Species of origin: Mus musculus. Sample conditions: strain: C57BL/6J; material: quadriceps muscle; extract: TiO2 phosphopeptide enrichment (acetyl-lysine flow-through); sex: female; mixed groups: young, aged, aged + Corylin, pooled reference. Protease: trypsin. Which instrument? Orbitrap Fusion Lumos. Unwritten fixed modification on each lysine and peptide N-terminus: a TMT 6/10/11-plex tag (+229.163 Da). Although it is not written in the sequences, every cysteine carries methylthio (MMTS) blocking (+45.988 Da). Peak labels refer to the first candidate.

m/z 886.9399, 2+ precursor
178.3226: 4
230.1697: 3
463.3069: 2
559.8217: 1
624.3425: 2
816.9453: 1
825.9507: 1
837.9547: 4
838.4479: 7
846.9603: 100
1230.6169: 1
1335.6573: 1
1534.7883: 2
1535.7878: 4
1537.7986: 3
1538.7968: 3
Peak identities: y2 463.3069 | y8++ 559.8217 | y9++ 624.3425 | precursor-H3PO4++ 837.9547 | cleaved tag 230.1697
Top hit: S[+79.9663]EERAEVAESK
How sure: highly likely, 85%
PTMs: phosphorylation on S1 | Monoisotopic mass: 1771.8759 Da | Intensity explained: 8% | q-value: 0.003 | Protein match: Tropomyosin beta chain (Tpm2, P58774) | Location: 179-189 | Taxon: Mus musculus | Stretches of unproven order: S1-E2, R4-E9, S10-K11